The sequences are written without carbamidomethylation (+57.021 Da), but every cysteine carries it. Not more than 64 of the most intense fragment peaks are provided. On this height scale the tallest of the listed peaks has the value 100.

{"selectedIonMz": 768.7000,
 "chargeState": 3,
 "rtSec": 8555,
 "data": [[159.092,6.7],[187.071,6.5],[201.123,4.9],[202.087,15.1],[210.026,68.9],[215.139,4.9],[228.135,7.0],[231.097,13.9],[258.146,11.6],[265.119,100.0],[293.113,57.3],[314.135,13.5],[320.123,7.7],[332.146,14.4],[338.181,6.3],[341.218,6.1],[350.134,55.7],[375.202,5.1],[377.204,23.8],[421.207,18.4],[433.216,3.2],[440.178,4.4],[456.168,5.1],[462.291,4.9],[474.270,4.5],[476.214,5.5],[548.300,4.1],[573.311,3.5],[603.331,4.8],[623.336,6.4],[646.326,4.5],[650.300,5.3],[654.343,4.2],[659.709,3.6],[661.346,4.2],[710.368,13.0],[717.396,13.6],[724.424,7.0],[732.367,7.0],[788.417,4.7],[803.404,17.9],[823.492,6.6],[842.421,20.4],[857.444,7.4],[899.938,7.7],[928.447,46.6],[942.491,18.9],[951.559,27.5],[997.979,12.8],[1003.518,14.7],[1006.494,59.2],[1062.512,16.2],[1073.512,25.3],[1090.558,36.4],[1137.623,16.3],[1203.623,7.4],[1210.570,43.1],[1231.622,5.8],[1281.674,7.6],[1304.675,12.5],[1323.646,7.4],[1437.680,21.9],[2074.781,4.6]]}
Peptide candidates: {"YEGVGDFVNIHTDFSFVTEK": "99%"}
Modifications: none; Formula: C106H150N24O34; Monoisotopic mass: 2303.0746 Da; Precursor error: +1.5 ppm; Share of listed intensity explained: 58%; Bonds covered: 13 of 19; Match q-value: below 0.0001; From protein: DUF4440 domain-containing protein (CELE_T02D1.8, G5ECA7); Residues: 78-97; Order not fixed by the main ion series: Y1-E2, F7-V8, T12-D13, F16-V17, T18-K20
Ion assignments:
265.12,a2
1006.49,y18++
293.11,b2
350.13,b3
928.45,y16++
1210.57,y10
1073.51,y9
377.20,y3
1437.68,y12
842.42,y14++
1062.51,y19-NH3++
231.10,internal TE
710.37,y6
997.98,y18-NH3++
258.15,y2-H2O
320.12,internal GDF
899.94,y15++
857.44,y7
1323.65,y11
228.14,internal NI
187.07,internal EG
623.34,y5
476.21,internal DFVN
201.12,internal VT
474.27,internal FVNI

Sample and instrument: Sample from Caenorhabditis elegans. Sample details: material: whole worms; extract: tryptic digest of worm lysate. Protease: trypsin. For these measurements the instrument was Q Exactive.